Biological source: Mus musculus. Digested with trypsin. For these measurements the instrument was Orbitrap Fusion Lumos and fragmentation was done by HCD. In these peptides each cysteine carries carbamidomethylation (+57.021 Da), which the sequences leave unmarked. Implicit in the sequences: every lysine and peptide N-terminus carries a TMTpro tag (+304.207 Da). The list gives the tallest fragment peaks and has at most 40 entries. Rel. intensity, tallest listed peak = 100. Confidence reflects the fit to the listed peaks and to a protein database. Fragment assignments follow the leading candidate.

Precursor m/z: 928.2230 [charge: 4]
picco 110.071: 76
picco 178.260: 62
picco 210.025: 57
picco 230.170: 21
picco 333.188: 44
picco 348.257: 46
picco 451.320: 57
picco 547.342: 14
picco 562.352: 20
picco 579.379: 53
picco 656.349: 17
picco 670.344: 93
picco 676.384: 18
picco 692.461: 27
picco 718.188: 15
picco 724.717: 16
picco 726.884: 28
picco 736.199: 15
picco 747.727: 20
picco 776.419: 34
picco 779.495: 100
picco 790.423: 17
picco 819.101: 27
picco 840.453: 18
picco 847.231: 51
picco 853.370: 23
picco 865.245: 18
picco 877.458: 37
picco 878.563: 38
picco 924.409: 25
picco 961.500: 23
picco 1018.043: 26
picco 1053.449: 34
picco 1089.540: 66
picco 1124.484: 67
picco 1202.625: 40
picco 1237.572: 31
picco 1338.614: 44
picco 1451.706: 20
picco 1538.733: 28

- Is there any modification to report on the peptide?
  Modifications to report: none.

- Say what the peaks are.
  110.07 -> imm. H, 333.19 -> y(3), 547.34 -> b(2), 670.34 -> b(9)(2+), 676.38 -> b(3), 724.72 -> b(17)(3+), 726.88 -> b(10)(2+), 776.42 -> b(11)(2+), 790.42 -> b(4), 840.45 -> b(12)(2+), 853.37 -> y(7), 877.46 -> b(5), 924.41 -> y(8), 961.50 -> b(15)(2+), 1018.04 -> b(16)(2+), 1053.45 -> y(9), 1089.54 -> b(7), 1124.48 -> y(10), 1202.63 -> b(8), 1237.57 -> y(11), 1338.61 -> y(12), 1451.71 -> y(13), 1538.73 -> y(14)

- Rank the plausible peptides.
  ELENSPDIHIVQAGNLHSLTIAEAFEEDTGR
Probability: 99%

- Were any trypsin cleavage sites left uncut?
  Count: 0.

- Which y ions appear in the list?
  y3, y7, y8, y9, y10, y11, y12, y13 and y14.

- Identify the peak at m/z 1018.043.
  The signal at m/z 1018.043 is annotated b(16)(2+): the first 16 residues (ELENSPDIHIVQAGNL), charge 2+.